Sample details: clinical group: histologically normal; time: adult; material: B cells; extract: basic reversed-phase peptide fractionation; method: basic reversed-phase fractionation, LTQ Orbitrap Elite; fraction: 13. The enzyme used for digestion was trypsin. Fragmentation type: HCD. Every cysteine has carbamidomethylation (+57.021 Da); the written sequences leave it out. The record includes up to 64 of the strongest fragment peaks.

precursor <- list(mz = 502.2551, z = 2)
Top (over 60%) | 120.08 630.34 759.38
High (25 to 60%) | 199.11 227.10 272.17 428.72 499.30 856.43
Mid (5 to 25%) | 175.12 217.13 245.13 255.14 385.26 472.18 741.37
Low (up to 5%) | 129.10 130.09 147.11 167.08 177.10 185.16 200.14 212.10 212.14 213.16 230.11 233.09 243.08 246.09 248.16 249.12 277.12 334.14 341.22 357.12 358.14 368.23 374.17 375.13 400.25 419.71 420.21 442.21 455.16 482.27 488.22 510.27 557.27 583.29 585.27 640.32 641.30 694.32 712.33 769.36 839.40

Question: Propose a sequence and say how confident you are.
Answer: FPEMNIPR (99%)

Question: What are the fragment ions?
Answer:
120.08 imm(F)
175.12 y1
199.11 internal PE-CO
217.13 a2
227.10 internal PE
245.13 b2
246.09 internal MN
255.14 y2-NH3
272.17 y2
357.12 internal EMN-H2O
358.14 internal PEM
368.23 y3-NH3
374.17 b3
375.13 internal EMN
385.26 y3
419.71 y7-H2O++
420.21 y7-NH3++
428.72 y7++
472.18 internal PEMN
482.27 y4-NH3
488.22 internal EMNI
499.30 y4
585.27 internal PEMNI
630.34 y5
741.37 y6-H2O
759.38 y6
839.40 y7-NH3
856.43 y7

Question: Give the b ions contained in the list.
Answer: b2 and b3.

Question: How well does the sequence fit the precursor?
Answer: The m/z calculates to 502.2551, so the error is 0.0 ppm.

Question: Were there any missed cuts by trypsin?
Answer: None were missed.